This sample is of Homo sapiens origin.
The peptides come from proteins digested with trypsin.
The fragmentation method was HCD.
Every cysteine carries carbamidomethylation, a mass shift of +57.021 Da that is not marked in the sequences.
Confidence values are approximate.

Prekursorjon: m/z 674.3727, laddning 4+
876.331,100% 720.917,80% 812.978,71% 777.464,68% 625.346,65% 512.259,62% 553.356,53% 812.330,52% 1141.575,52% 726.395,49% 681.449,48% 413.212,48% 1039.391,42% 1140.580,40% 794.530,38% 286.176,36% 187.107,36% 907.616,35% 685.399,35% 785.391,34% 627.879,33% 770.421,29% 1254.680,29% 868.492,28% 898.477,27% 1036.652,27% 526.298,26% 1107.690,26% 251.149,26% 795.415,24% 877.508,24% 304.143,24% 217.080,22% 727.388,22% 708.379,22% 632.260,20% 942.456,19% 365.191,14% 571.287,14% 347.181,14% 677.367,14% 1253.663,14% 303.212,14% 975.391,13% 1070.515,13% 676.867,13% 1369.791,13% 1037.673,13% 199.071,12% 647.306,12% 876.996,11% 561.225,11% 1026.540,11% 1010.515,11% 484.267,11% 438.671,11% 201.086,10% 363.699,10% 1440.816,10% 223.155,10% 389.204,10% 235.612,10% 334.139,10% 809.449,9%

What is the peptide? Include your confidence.
  HLNFLTSEQALADFAELIKHLKR, 99%

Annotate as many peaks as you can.
199.071 (internal SE-H2O) | 201.086 (internal AE) | 217.080 (internal SE) | 223.155 (a2) | 251.149 (b2) | 303.212 (y2) | 334.139 (internal ADF) | 347.181 (b3-H2O) | 363.699 (b6 2+) | 365.191 (b3) | 484.267 (a4) | 512.259 (b4) | 553.356 (y4) | 571.287 (b10 2+) | 625.346 (b5) | 627.879 (y10 2+) | 681.449 (y5) | 685.399 (y11 2+) | 708.379 (b6-H2O) | 720.917 (y12 2+) | 726.395 (b6) | 777.464 (y13 2+) | 785.391 (b14-H2O 2+) | 794.530 (y6) | 795.415 (b7-H2O) | 812.978 (y14 2+) | 868.492 (y15-NH3 2+) | 876.996 (y15 2+) | 907.616 (y7) | 942.456 (b8) | 1036.652 (y8) | 1070.515 (b9) | 1107.690 (y9) | 1141.575 (b10) | 1369.791 (y11) | 1440.816 (y12)

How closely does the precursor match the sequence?
The m/z calculates to 674.3736, so the error is -1.3 ppm.

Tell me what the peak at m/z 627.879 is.
Assignment for m/z 627.879: y10 2+, i.e. the last 10 residues (FAELIKHLKR), charge 2+.

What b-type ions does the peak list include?
b2, b3, b4, b5, b6, b8, b9 and b10.